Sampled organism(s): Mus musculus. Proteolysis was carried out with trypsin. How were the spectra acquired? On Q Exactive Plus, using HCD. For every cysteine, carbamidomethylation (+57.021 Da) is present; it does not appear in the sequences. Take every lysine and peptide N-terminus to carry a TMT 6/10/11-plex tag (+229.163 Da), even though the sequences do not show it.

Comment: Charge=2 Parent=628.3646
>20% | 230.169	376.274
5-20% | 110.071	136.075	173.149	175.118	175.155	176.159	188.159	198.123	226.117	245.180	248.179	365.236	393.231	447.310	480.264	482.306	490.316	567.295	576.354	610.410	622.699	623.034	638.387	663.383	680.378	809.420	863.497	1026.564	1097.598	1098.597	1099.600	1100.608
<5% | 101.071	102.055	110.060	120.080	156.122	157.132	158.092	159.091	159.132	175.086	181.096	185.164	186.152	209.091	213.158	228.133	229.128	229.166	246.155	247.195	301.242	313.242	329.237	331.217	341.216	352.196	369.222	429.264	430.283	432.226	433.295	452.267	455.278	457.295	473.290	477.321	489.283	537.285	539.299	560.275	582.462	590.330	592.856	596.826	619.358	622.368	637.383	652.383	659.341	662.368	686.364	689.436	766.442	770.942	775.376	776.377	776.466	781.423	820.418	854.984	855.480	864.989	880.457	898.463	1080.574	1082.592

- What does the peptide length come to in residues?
  7 residues.

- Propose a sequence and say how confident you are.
  YSSLEAK (high, 99%)

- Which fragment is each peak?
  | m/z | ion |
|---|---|
| 230.169 | cleaved tag |
| 376.274 | y1 |
| 447.310 | y2 |
| 393.231 | b1 |
| 863.497 | y6 |
| 136.075 | immonium Y |
| 809.420 | b5 |
| 567.295 | b3 |
| 576.354 | y3 |
| 365.236 | a1 |
| 480.264 | b2 |
| 680.378 | b4 |
| 776.466 | y5 |
| 880.457 | b6 |
| 652.383 | a4 |
| 689.436 | y4 |
| 539.299 | a3 |
| 619.358 | precursor-H2O(2+) |
| 781.423 | a5 |
| 662.368 | b4-H2O |
| 452.267 | a2 |
| 102.055 | immonium E |
| 430.283 | y2-NH3 |

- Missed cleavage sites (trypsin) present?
  Missed sites: 0.

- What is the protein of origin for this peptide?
  TBC1 domain family member 2B (Tbc1d2b, Q3U0J8), residues 530 to 536.

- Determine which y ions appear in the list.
  y1, y2, y3, y4, y5 and y6.